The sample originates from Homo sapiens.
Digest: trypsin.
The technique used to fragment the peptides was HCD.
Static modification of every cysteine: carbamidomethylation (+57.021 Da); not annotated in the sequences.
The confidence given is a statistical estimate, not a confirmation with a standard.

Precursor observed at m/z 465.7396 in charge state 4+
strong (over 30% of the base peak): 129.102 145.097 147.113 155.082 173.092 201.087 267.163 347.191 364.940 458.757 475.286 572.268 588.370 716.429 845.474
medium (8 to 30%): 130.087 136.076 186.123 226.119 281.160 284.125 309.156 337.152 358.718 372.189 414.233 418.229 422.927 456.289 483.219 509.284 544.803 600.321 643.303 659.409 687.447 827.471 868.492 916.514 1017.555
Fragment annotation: 147.113 [y1], 347.191 [y3], 475.286 [y4], 588.370 [y5], 659.409 [y6], 716.429 [y7], 358.718 [y7^2], 845.474 [y8], 916.514 [y9], 458.757 [y9^2], 1017.555 [y10], 509.284 [y10^2], 544.803 [y11^2], 186.123 [b2], 372.189 [b4], 572.268 [b6], 643.303 [b7], 129.102 [y1-H2O], 130.087 [y1-NH3], 827.471 [y8-H2O], 414.233 [y8-H2O^2], 600.321 [y12-H2O^2], 284.125 [b3-NH3], 483.219 [b5-H2O], 145.097 [int. AT-CO], 155.082 [int. AT-H2O], 173.092 [int. AT], 201.087 [int. AE]
Proposed peptides: {"GKDAEAAEATAEGALKAEK": "99%"}
Mods: none
Formula: C77H130N22O31
Calculated mass: 1858.9272 Da
Explained intensity: 79%
Bonds covered: 14 of 18
Species: Homo sapiens
Measured neutral mass: 1858.929 Da